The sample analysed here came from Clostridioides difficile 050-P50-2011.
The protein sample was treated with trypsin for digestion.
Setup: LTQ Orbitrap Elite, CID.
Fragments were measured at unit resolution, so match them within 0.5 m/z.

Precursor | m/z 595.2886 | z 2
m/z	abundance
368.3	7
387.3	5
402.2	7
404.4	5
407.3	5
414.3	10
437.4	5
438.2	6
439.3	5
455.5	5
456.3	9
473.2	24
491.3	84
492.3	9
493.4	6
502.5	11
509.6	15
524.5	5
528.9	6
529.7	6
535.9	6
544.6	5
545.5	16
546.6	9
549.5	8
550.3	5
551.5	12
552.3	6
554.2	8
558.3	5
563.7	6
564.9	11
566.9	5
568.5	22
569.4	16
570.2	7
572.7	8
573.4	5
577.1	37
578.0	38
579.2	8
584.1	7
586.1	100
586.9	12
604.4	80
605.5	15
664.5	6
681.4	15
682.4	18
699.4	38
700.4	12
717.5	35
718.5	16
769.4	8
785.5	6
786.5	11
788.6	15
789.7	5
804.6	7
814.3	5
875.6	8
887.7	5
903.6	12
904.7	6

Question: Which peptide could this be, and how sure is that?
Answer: {"GDNDAIISQEK": "99%"}

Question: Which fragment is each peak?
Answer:
- 387.3: y3-17
- 402.2: b4
- 404.4: y3
- 456.3: b5-17
- 473.2: b5
- 491.3: y4
- 492.3: y4 M+1
- 509.6: y9^2+
- 566.9: y10^2+
- 586.1: prec-18^2+
- 604.4: y5
- 605.5: y5 M+1
- 681.4: b7-18
- 682.4: b7-17
- 699.4: b7
- 700.4: b7 M+1
- 717.5: y6
- 718.5: y6 M+1
- 769.4: b8-17
- 786.5: b8
- 788.6: y7
- 789.7: y7 M+1
- 903.6: y8
- 904.7: y8 M+1